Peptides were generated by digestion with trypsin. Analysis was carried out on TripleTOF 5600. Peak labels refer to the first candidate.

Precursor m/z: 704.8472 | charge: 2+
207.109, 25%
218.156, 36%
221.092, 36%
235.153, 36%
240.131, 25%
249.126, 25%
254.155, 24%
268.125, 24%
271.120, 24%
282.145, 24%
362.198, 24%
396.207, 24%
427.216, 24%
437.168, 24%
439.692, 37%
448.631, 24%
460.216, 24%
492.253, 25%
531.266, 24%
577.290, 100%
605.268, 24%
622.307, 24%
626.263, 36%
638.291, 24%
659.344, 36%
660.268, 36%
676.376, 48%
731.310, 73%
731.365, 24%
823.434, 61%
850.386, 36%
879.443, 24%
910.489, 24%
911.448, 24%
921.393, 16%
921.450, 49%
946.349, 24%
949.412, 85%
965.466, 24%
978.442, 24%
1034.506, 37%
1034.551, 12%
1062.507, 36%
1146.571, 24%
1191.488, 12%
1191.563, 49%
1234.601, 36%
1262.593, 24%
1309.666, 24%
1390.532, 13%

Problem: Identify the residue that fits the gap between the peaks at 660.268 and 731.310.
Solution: Gap of 71.042 observed, consistent with residue mass 71.037 for alanine (A).

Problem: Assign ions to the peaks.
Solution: 660.268 (b6+) | 731.310 (b7+) | 439.692 (b8++) | 949.412 (b9+) | 1062.507 (b10+) | 1191.563 (b11+) | 1262.593 (b12+) | 271.120 (b2-NH3+) | 1034.506 (a10+)

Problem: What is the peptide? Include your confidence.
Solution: MRGDAEAFALEAK
Probability correct: 95%

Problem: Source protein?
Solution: Flotillin (A0A8K9XJD8), residues 319 to 331 (shared; other genes: 7).

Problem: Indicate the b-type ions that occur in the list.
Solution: b6, b7, b8, b9, b10, b11 and b12.